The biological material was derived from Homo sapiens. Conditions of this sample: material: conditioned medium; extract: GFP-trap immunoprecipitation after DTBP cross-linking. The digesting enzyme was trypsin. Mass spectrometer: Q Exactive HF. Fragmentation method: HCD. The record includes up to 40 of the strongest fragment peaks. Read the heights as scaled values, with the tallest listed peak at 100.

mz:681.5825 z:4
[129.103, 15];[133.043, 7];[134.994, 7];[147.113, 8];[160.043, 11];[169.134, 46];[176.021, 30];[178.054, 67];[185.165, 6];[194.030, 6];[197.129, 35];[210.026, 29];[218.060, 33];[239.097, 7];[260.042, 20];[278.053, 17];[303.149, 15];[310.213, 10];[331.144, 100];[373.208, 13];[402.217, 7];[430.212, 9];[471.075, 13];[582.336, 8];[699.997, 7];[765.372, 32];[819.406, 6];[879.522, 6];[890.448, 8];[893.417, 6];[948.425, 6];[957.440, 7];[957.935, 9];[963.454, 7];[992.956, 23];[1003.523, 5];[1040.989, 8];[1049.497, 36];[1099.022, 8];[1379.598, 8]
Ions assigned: 147.11 y1; 373.21 y3; 963.45 y8; 1379.60 y12; 957.44 y16++; 992.96 y17++; 1049.50 y18++; 700.00 y18+++; 1099.02 y19++; 765.37 y20+++; 218.06 b2; 331.14 b3; 430.21 b4; 129.10 y1-H2O; 948.43 y16-H2O++; 1040.99 y18-NH3++; 133.04 a1; 303.15 a3; 402.22 a4; 169.13 internal VP-CO; 197.13 internal VP; 310.21 internal LVP; 957.94 y16++ iso1
Sequences that fit: {"C[+57.0215]GLVPVLAENYKTEGESC[+57.0215]KNTPEK": "fairly confident"}
Mods: carbamidomethylation on C1 and carbamidomethylation on C18 | Chemical formula: C115H187N31O41S2 | Share of listed intensity explained: 64% | Backbone bonds with an ion: 11 of 23 | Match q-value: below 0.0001